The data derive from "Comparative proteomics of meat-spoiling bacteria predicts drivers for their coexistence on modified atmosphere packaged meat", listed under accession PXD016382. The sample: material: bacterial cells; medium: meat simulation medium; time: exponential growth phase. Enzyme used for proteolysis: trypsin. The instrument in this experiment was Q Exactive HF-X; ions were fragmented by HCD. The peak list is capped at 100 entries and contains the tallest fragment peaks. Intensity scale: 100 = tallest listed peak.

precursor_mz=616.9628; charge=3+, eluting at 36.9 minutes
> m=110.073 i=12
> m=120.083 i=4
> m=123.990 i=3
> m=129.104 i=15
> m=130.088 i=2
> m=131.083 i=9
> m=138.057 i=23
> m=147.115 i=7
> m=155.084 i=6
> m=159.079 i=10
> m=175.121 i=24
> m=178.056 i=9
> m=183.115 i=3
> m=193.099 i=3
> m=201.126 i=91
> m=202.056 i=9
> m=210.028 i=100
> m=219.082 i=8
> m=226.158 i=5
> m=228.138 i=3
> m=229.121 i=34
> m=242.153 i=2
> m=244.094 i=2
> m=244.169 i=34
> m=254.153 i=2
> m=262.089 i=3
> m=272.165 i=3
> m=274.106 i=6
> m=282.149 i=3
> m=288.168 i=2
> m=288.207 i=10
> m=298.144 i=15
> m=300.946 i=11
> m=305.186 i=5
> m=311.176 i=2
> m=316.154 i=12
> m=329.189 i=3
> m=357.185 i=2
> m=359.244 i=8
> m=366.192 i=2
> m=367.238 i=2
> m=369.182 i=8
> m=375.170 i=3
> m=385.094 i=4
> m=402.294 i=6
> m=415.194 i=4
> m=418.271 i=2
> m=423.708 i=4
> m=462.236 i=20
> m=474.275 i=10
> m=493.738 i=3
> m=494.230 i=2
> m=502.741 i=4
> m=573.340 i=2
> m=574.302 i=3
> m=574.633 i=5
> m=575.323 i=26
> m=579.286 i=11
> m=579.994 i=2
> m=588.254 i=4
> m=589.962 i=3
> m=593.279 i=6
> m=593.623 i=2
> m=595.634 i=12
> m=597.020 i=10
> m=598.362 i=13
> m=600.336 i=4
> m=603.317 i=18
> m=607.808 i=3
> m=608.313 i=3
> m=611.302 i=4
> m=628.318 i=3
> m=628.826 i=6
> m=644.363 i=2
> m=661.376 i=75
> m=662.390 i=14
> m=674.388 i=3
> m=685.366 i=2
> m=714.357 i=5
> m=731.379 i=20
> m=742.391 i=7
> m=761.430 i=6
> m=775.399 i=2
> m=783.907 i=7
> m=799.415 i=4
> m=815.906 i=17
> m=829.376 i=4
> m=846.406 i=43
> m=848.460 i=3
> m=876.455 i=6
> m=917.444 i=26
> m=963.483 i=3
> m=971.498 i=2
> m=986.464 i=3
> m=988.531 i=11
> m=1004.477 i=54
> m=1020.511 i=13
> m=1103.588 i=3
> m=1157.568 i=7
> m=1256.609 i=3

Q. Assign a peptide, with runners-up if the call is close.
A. AM(ox)M(ox)NIVHGSDSVLSAER - 0.99

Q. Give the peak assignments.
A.
  110.073 imm. H
  155.084 b2-64
  175.121 y1
  219.082 b2
  288.168 y5^2
  329.189 y6-17^2
  415.194 b7^2
  462.236 y4
  575.323 y5
  579.286 y11^2
  588.254 b11^2
  595.634 p-64^3
  628.318 b6-64
  628.826 y12^2
  674.388 y6
  685.366 y13^2
  742.391 y14^2
  761.430 y7
  783.907 y15-64^2
  815.906 y15^2
  829.376 b7
  876.455 y8
  963.483 y9
  1020.511 y10
  1157.568 y11
Looks chimeric with: DLSADQEDAIR (2+, m/z 616.80): b2 229.121, y2 288.207, b3 316.154, y3 359.244, y4 474.275, y5 603.317, y6 731.379, y7 846.406, y8 917.444, y9 1004.477